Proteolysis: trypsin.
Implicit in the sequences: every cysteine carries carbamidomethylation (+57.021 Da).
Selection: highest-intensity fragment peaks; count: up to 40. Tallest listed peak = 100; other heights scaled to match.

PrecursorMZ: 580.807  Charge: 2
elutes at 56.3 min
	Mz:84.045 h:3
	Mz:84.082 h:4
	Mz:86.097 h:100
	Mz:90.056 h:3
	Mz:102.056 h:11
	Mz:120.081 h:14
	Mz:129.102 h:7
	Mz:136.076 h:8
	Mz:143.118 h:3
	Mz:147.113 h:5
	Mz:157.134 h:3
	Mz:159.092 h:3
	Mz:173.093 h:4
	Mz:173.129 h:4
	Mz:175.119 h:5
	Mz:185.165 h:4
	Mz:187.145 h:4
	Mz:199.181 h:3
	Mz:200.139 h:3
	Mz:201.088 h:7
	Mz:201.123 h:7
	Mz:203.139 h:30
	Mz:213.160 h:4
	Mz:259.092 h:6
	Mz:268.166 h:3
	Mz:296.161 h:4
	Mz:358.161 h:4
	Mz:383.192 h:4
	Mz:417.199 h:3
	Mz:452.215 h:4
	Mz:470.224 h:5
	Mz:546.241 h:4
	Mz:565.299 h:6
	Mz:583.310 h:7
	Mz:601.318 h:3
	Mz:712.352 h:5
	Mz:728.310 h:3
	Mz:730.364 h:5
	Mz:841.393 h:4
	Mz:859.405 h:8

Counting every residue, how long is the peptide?
11 amino acid residues.

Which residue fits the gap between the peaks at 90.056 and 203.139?
A difference of 113.083 is observed; it matches leucine or isoleucine (L/I), residue mass 113.084.

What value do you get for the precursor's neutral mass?
It comes to 1159.599 Da, via (m/z − 1.00728) × 2.

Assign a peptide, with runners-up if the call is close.
1) EAISSIEEVLA - 0.99

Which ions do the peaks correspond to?
imm. L/I 86.097, y2 203.139, a1 102.056, b8 859.405, b2 201.088, IS internal 201.123, b6-H2O 583.310, EE internal 259.092, b5-H2O 470.224, b7 730.364, b7-H2O 712.352, b4-H2O 383.192, EEV internal 358.161, b8-H2O 841.393, b3-H2O 296.161, VL-CO internal 185.165, VL internal 213.160, IS-CO internal 173.129, a2 173.093, imm. E-H2O 84.045, y1 90.056, SSIE internal 417.199, b6 601.318

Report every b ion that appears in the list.
b2, b6, b7 and b8.